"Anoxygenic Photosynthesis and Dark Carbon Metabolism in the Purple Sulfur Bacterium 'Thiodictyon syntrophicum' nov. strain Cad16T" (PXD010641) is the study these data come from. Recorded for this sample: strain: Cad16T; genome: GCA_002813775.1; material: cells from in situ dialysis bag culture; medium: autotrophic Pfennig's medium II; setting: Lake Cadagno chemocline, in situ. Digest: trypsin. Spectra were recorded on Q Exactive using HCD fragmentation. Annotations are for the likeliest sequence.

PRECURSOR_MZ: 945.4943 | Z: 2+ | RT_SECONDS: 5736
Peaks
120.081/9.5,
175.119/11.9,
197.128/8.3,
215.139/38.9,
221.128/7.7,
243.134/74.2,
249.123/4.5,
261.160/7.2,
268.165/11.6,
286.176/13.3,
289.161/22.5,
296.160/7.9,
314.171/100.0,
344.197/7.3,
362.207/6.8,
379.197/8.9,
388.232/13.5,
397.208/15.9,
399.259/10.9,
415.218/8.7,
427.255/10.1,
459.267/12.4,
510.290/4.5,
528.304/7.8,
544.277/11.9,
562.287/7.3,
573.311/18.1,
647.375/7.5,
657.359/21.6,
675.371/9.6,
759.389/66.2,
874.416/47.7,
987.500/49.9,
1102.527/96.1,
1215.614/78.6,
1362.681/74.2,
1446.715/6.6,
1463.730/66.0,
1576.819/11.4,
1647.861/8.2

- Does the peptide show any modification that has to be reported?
  Nope.

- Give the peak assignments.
  120.08: immonium F | 175.12: y1 | 215.14: a2 | 221.13: internal TF-CO | 243.13: b2 | 249.12: internal TF | 261.16: internal FL | 286.18: a3 | 289.16: y2 | 296.16: b3-H2O | 314.17: b3 | 344.20: internal LTF-H2O | 362.21: internal LTF | 388.23: y3 | 399.26: a4 | 415.22: internal EALT | 427.26: b4 | 459.27: y4 | 510.29: b5-H2O | 528.30: b5 | 573.31: y5 | 647.38: a6 | 657.36: b6-H2O | 675.37: b6 | 759.39: y6 | 874.42: y7 | 987.50: y8 | 1102.53: y9 | 1215.61: y10 | 1362.68: y11 | 1463.73: y12 | 1576.82: y13 | 1647.86: y14

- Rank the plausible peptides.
  LEALTFLDLDWNAVNR
Posterior probability: 99%

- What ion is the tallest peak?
  Identity of m/z 314.171: b3 - the first 3 residues (LEA), charge 1+.

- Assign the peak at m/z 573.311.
  Peak at m/z 573.311, assigned y5: the last 5 residues (NAVNR), charge 1+.

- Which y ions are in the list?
  y1, y2, y3, y4, y5, y6, y7, y8, y9, y10, y11, y12, y13 and y14.

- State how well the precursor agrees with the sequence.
  A theoretical m/z of 945.4914 puts the error at +3.0 ppm.